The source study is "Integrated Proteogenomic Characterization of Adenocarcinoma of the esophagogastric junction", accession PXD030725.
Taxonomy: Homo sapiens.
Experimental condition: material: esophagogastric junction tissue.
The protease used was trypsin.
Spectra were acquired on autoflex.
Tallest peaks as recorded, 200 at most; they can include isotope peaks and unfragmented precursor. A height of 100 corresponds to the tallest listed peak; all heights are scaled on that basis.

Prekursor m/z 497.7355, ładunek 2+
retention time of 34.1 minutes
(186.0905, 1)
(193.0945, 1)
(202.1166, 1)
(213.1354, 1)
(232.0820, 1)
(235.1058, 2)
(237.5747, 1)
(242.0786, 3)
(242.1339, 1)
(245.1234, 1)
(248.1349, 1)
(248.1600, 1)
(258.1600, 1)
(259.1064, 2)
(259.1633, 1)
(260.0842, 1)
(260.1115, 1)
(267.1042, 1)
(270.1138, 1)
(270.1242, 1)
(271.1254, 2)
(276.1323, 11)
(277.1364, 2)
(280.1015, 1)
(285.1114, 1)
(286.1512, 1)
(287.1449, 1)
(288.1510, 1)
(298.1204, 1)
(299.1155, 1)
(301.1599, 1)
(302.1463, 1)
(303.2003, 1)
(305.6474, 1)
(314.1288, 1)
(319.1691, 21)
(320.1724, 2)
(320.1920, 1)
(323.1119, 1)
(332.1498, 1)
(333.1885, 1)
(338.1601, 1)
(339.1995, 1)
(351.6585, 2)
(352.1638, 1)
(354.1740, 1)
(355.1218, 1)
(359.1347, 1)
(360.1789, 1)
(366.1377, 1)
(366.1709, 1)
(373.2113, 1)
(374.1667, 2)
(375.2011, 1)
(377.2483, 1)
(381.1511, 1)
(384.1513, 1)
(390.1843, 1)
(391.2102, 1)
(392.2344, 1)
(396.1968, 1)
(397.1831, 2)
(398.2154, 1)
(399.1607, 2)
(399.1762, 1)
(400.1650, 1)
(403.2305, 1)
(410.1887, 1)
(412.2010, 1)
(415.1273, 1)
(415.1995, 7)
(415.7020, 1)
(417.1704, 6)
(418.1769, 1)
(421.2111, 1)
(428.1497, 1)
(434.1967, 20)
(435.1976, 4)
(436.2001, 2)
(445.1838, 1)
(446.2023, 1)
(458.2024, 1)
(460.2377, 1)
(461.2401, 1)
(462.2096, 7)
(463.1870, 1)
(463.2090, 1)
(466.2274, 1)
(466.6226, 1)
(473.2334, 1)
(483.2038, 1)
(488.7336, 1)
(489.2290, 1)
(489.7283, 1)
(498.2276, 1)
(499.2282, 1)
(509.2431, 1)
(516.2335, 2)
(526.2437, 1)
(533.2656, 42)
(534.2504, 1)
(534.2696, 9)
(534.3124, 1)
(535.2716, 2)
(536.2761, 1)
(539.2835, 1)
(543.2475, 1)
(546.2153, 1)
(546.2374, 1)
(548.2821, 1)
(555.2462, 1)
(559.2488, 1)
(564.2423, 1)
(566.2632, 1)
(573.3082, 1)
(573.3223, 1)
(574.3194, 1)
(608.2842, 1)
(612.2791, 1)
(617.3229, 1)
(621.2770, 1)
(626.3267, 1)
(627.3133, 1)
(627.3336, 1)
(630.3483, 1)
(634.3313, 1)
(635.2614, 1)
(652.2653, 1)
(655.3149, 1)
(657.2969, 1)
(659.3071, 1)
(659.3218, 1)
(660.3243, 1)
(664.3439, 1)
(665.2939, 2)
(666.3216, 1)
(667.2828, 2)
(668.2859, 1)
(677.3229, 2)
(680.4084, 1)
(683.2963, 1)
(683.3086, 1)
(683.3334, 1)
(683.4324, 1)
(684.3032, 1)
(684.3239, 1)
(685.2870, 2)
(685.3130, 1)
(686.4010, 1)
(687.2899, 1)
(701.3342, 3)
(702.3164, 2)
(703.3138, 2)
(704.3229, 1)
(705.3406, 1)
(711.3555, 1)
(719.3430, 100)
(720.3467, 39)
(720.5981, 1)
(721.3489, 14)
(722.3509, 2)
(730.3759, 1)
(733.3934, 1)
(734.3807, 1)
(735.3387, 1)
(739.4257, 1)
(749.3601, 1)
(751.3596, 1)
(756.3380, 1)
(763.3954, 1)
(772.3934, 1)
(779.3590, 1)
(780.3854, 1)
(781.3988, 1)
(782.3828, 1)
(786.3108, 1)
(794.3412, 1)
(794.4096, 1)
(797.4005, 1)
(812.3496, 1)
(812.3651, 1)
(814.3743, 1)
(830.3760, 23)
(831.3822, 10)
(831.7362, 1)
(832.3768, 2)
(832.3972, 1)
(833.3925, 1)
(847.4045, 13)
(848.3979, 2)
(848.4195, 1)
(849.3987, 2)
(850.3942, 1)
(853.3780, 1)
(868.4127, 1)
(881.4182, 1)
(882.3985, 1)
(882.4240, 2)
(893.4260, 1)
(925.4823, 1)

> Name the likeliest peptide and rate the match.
{"FQWVDGSR": 0.99}

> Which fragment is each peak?
  245.1234 y2-NH3+
  248.1349 a2+
  258.1600 internal WV-CO
  259.1064 b2-NH3+
  260.0842 internal DGS
  260.1115 b2-NH3+ 13C
  276.1323 b2+
  277.1364 b2+ 13C
  286.1512 internal WV
  301.1599 y3-H2O+
  302.1463 y3-NH3+
  319.1691 y3+
  320.1724 y3+ 13C
  351.6585 y6-NH3++
  352.1638 y6-NH3++ 13C
  360.1789 y6++
  415.1995 y7-H2O++
  415.7020 y7-H2O++ 13C
  417.1704 y4-NH3+
  418.1769 y4-NH3+ 13C
  434.1967 y4+
  435.1976 y4+ 13C
  436.2001 y4+ 13C2
  445.1838 b3-NH3+
  458.2024 internal WVDG
  462.2096 b3+
  463.2090 b3+ 13C
  488.7336 precursor-H2O++
  489.2290 precursor-NH3++
  516.2335 y5-NH3+
  533.2656 y5+
  534.2696 y5+ 13C
  535.2716 y5+ 13C2
  536.2761 y5+ 13C3
  701.3342 y6-H2O+
  702.3164 y6-NH3+
  703.3138 y6-NH3+ 13C
  704.3229 y6-NH3+ 13C2
  719.3430 y6+
  720.3467 y6+ 13C
  721.3489 y6+ 13C2
  722.3509 y6+ 13C3
  830.3760 y7-NH3+
  831.3822 y7-NH3+ 13C
  847.4045 y7+

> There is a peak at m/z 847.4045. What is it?
The ion observed at m/z 847.4045 is y7+. It represents the last 7 residues (QWVDGSR), charge 1+.

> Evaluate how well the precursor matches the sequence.
That is an error of -10.4 ppm, since the calculated m/z is 497.7407.

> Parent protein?
Bone marrow proteoglycan (PRG2, P13727), residues 172 to 179.